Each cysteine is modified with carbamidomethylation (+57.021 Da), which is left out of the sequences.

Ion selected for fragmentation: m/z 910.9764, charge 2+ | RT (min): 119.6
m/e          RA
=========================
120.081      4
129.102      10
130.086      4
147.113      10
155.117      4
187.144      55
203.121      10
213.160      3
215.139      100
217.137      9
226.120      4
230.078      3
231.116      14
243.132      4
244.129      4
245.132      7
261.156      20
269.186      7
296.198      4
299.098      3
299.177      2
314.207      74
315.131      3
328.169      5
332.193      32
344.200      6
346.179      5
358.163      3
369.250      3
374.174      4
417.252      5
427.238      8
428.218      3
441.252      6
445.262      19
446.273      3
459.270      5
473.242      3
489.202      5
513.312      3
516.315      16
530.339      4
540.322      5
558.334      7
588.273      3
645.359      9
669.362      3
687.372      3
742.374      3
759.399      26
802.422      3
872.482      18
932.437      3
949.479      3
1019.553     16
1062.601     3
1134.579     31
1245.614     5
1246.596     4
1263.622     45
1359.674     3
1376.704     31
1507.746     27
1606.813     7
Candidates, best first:
* TLVMLEDFLNEALANK | 99%
Calculated monoisotopic mass: 1819.9390 Da
Mass error: -0.4 ppm
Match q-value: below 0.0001
Neutral mass: 1819.938 Da
Order not shown by the fragments: T1-L2, M4-L5, A12-L13
Labelled peaks: y(1) at 147.113; y(2) at 261.156; y(3) at 332.193; y(5) at 516.315; y(6) at 645.359; y(7) at 759.399; y(8) at 872.482; y(9) at 1019.553; y(10) at 1134.579; y(11) at 1263.622; y(13) at 1507.746; y(14) at 1606.813; b(2) at 215.139; b(3) at 314.207; b(5) at 558.334; b(6) at 687.372; y(1)-H2O at 129.102; y(1)-NH3 at 130.086; y(2)-NH3 at 244.129; y(7)-NH3 at 742.374; y(11)-H2O at 1245.614; y(11)-NH3 at 1246.596; b(3)-H2O at 296.198; b(4)-H2O at 427.238; b(5)-H2O at 540.322; b(6)-H2O at 669.362; a(2) at 187.144; a(5) at 530.339; VM-CO internal at 203.121; LV internal at 213.160; ML-CO internal at 217.137; VM internal at 231.116; LE internal at 243.132; ML internal at 245.132; NEA internal at 315.131; LVM internal at 344.200; LED internal at 358.163; MLE internal at 374.174; VMLE internal at 473.242; MLED internal at 489.202; immonium F at 120.081

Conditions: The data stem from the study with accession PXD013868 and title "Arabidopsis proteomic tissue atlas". Organism: Arabidopsis thaliana. Sample conditions: strain: Columbia-0; genotype: wild type. Digestion was done with trypsin. Run on Q Exactive HF, fragmented with HCD.